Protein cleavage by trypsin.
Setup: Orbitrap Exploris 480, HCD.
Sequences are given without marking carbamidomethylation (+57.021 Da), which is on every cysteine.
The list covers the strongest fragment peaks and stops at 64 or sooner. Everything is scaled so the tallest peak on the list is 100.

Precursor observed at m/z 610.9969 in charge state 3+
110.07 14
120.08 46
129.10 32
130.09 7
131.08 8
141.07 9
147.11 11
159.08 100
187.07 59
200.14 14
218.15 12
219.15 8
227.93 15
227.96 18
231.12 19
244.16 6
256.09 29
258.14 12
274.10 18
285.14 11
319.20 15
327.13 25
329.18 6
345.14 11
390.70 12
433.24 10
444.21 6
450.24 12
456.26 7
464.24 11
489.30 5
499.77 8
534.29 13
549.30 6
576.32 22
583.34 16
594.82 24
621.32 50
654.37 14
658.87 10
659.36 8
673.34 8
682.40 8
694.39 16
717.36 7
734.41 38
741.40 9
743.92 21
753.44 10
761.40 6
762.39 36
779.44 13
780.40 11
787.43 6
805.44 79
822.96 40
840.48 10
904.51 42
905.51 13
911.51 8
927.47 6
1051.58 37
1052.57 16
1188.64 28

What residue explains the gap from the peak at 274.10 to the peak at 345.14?
The gap amounts to 71.04; the matching residue is alanine (A) at residue mass 71.04.

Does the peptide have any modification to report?
The answer is no.

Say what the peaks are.
147.11  y1
218.15  y2
319.20  y3
433.24  y4
534.29  y5
621.32  y6
734.41  y7
805.44  y8
904.51  y9
1051.58  y10
1188.64  y11
594.82  y11 2+
658.87  y12 2+
694.39  y13 2+
743.92  y14 2+
779.44  y15 2+
822.96  y16 2+
187.07  b2
274.10  b3
345.14  b4
444.21  b5
780.40  b8
390.70  b8 2+
927.47  b9
464.24  b9 2+
129.10  y1-H2O
130.09  y1-NH3
200.14  y2-H2O
787.43  y8-H2O
256.09  b3-H2O
327.13  b4-H2O
762.39  b8-H2O
159.08  a2
258.14  SAV internal
285.14  HF internal
329.18  ASAV internal
110.07  immonium H
120.08  immonium F

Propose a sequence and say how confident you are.
DASAVAKHFVALSTNTAK [high]

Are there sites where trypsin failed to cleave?
1 in total, after K7.